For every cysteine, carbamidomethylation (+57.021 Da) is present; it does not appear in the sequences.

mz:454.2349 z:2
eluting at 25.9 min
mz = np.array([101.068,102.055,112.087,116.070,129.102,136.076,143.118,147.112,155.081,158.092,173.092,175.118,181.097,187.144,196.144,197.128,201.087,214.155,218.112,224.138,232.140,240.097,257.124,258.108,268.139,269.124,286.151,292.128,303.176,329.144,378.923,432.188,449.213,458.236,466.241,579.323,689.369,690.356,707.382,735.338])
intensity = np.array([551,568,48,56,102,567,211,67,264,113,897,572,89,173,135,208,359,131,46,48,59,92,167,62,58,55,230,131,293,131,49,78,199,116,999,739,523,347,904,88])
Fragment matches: 175.12 y1, 303.18 y2, 466.24 y3, 579.32 y4, 707.38 y5, 201.09 b2, 329.14 b3, 158.09 y1-NH3, 286.15 y2-NH3, 449.21 y3-NH3, 690.36 y5-NH3, 173.09 a2, 240.10 int. EQ-H2O, 258.11 int. EQ, 292.13 int. YQ, 102.06 imm(E), 112.09 imm(R-NH3), 136.08 imm(Y)
Proposed peptide: AEQIYQR
Confidence in the match: firm
Alternative assignments: nothing close
Calculated monoisotopic mass: 906.4559 Da
Share of listed intensity explained: 69%
Protein match: Tetratricopeptide repeat protein (HMPREF9195_00105, A0AA87NNY9)
Position in protein: 295-301
Order not fixed by the main ion series: A1-E2

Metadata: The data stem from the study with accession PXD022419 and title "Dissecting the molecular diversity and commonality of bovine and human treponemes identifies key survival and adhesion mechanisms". Sample details: material: cell pellet. Digestion of the proteins employed trypsin. The spectra were recorded on Q Exactive.